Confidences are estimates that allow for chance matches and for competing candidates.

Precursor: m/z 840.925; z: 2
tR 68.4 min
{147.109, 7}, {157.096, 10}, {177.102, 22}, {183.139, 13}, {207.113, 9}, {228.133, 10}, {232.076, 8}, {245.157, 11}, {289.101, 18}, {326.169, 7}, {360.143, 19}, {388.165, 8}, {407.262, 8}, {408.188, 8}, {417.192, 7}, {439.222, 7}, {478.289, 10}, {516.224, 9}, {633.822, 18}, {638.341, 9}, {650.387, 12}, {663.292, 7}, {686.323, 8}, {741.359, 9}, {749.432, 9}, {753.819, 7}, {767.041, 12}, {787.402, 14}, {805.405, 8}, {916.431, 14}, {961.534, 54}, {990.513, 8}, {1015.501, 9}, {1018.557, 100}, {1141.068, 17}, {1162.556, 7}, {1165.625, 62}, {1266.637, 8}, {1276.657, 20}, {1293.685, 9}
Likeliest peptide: GVAC(+57.02)QFGPDVTAAFLK, 99%
Modifications: carbamidomethylation on C4
Backbone bonds with an ion: 8 of 15
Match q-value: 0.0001
From protein: Serine/threonine-protein phosphatase T (TGME49_312200, A0A125YH76)
Residues: 452-467
Taxon: Toxoplasma gondii
Neutral mass: 1679.835 Da
Fragment matches:
1018.557: y10
1165.625: y11
961.534: y9
1276.657: y12-NH3
650.387: y6
157.096: b2
228.133: b3
638.341: y12-H2O++
1293.685: y12
516.224: b5
407.262: y3
388.165: b4
232.076: int AC(+57.02)
663.292: b6

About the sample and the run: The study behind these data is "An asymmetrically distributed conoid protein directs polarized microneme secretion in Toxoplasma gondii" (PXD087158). The biological material was derived from Toxoplasma gondii ME49. Biotinylated proteins enriched on streptavidin magnetic beads, separated by SDS-PAGE, in-gel reduced, alkylated and trypsin-digested; peptides analysed by LC-MS/MS on Orbitrap Astral and Orbitrap Eclipse. Sample details: extract: streptavidin enrichment of biotinylated proteins, in-gel tryptic digest. Digestion: trypsin.